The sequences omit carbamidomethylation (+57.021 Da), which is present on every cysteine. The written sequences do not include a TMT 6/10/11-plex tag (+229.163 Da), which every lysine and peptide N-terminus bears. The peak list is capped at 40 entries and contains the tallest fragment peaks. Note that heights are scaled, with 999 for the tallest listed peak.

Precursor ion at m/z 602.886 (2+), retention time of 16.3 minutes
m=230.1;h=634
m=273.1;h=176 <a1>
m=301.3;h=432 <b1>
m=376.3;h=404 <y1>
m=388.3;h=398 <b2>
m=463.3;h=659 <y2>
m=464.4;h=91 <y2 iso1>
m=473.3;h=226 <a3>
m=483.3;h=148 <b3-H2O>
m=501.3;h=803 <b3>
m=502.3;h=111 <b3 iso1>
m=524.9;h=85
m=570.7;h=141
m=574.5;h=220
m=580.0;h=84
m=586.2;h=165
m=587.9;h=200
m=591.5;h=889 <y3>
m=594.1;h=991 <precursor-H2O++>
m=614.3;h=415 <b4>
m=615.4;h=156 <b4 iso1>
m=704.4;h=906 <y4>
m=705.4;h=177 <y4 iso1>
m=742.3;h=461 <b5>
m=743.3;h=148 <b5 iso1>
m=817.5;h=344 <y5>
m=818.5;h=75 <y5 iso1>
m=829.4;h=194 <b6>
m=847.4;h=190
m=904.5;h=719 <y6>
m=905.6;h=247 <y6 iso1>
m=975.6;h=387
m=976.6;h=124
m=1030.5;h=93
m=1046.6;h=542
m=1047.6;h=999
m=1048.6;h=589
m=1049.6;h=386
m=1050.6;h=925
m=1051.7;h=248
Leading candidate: ASLLQSK, 99%
Explained intensity: 60%
Backbone bonds with an ion: 6 of 6
Source protein: Protein EFR3 homolog B (EFR3B, Q9Y2G0)
Organism: Homo sapiens
Order not fixed by the main ion series: none

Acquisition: Sample origin: Homo sapiens. Recorded for this sample: material: cells (streptavidin-enriched proximity-labeled proteins); genotype: doxycycline-inducible AT1R-APEX overexpression; extract: biotin-streptavidin enrichment; method: TMT multiplexed labeling, Orbitrap. Proteins were proteolysed with trypsin. These are CID spectra. Fragment m/z values are accurate only to about 0.5.